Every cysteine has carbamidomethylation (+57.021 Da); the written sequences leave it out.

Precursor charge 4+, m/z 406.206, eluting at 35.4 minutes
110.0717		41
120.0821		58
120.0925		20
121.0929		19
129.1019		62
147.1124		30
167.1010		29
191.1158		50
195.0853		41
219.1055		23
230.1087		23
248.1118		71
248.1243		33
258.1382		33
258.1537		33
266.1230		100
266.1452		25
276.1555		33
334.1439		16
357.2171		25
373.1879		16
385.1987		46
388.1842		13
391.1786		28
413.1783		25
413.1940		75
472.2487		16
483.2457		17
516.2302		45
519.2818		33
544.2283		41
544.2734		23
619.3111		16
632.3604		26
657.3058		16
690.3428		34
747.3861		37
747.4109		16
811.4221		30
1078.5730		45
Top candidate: HGAFMLAFDLKDEK
Conf.: 0.99
Mods: none; Molecular formula: C74H112N18O21S; Monoisotopic mass: 1620.7970 Da; Share of listed intensity explained: 59%; Bonds covered: 11 of 13; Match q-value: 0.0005; Neutral mass: 1620.795 Da
Assignments: 110.07 is imm H, 120.08 is imm F, 129.10 is y1-H2O, 147.11 is y1, 195.09 is b2, 248.11 is b3-H2O, 266.12 is b3, 276.16 is y2, 385.20 is a4, 391.18 is y3, 413.19 is b4, 483.25 is y8²⁺, 519.28 is y4, 544.23 is b5, 632.36 is y5, 657.31 is b6, 747.39 is y6, 1078.57 is y9

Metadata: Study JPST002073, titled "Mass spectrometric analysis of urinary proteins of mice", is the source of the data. Species sampled: Mus musculus. The study identifies urinary proteins that rise when proximal tubular endocytic uptake via megalin is lost. Urine from conditional megalin knockout mice was compared with control mice, and urine from cilastatin-treated C57BL/6J mice with vehicle-treated mice, with four mice per group and two injections per sample. Sample details: material: urine. The sample was digested using trypsin. Instrument for these spectra: TripleTOF 5600.